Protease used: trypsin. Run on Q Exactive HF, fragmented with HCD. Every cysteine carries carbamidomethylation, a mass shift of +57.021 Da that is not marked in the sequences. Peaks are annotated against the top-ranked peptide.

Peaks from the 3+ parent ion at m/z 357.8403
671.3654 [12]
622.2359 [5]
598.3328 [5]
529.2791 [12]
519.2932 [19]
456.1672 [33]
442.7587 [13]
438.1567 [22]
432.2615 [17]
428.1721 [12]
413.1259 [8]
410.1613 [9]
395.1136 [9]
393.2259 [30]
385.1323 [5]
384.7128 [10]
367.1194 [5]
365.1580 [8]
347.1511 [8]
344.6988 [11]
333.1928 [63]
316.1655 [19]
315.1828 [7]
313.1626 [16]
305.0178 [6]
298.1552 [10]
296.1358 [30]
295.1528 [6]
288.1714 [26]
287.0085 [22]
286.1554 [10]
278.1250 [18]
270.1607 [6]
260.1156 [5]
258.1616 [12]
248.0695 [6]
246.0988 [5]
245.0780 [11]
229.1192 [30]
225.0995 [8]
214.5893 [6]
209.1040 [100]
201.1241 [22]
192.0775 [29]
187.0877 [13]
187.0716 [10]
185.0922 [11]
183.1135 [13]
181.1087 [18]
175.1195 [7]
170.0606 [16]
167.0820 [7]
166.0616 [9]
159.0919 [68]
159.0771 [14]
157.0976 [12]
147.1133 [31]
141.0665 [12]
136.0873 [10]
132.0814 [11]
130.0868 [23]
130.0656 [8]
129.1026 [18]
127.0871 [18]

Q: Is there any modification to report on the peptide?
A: No modification to report.

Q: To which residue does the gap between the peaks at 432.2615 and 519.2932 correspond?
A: The distance between the peaks is 87.0317, which fits the residue mass of serine (S), 87.0320.

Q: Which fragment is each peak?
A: 129.1026: y1-H2O+ | 130.0868: y1-NH3+ | 147.1133: y1+ | 157.0976: internal PS-CO | 159.0919: imm W | 167.0820: internal PS-H2O | 181.1087: a2+ | 185.0922: internal PS | 209.1040: b2+ | 225.0995: internal HS | 248.0695: internal SC | 258.1616: internal VW-CO | 278.1250: b3-H2O+ | 286.1554: internal VW | 296.1358: b3+ | 315.1828: y2-H2O+ | 316.1655: y2-NH3+ | 333.1928: y2+ | 367.1194: internal HSC-H2O | 385.1323: internal HSC | 428.1721: a4+ | 432.2615: y3+ | 438.1567: b4-H2O+ | 456.1672: b4+ | 519.2932: y4+ | 598.3328: y5-H2O+ | 622.2359: b6-H2O+

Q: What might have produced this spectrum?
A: AHSCPSVWK
Confidence: high, 99%
Close rivals: none close

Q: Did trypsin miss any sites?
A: Count: 0.

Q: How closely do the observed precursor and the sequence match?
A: m/z calculated: 357.8395. Resulting error: +2.2 ppm.

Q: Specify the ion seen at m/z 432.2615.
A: m/z 432.2615: y3+, the last 3 residues (VWK), charge 1+.

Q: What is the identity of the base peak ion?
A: m/z 209.1040 is identified as b2+, representing the first 2 residues (AH), charge 1+.